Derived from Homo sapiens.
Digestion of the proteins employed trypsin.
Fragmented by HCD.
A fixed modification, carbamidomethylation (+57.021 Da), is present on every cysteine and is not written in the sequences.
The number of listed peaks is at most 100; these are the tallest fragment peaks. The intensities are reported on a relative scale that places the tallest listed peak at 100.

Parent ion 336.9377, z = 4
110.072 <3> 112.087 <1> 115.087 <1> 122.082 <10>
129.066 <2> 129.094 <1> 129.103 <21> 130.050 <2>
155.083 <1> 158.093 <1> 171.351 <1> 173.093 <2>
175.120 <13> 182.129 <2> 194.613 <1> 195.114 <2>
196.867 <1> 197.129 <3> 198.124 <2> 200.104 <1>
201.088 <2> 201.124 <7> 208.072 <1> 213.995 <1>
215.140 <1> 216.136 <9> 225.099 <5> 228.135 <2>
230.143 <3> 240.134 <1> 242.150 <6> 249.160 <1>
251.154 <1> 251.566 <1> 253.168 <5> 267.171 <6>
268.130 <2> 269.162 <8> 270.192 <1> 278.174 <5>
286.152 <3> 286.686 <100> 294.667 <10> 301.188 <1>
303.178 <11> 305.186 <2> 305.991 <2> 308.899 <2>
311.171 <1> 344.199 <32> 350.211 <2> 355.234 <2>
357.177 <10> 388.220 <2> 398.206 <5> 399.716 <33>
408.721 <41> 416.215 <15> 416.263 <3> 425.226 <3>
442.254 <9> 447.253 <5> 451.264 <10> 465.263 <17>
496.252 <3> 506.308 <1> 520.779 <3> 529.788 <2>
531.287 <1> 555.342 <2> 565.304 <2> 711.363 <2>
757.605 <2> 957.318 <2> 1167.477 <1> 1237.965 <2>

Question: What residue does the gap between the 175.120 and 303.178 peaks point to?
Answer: The separation is 128.058, consistent with glutamine (Q) at residue mass 128.059.

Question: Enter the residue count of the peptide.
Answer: Residues: 11.

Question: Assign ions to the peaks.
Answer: 175.120 [y1 +R] | 303.178 [y2 +Q] | 230.143 [y3++ +R] | 286.686 [y4++ +L] | 344.199 [y5++ +D] | 408.721 [y6++ +E] | 465.263 [y7++ +L] | 529.788 [y8++ +E] | 565.304 [y9++ +A] | 216.136 [b2 +SK] | 416.215 [b4 +AE] | 158.093 [y1-NH3] | 286.152 [y2-NH3] | 442.254 [y3-NH3] | 555.342 [y4-NH3] | 278.174 [y4-NH3++] | 399.716 [y6-H2O++] | 520.779 [y8-H2O++] | 198.124 [b2-H2O] | 269.162 [b3-H2O] | 398.206 [b4-H2O] | 388.220 [a4] | 173.093 [internal AE-CO] | 201.088 [internal AE] | 270.192 [internal LR] | 112.087 [R-NH3 immonium]

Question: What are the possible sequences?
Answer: SKAELEDLRQR (0.99)

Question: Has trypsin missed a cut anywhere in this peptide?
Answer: Yes, 2; the enzyme did not cut after K2 and R9.

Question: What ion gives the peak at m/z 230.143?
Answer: The signal at m/z 230.143 is annotated y3++: the last 3 residues (RQR), charge 2+.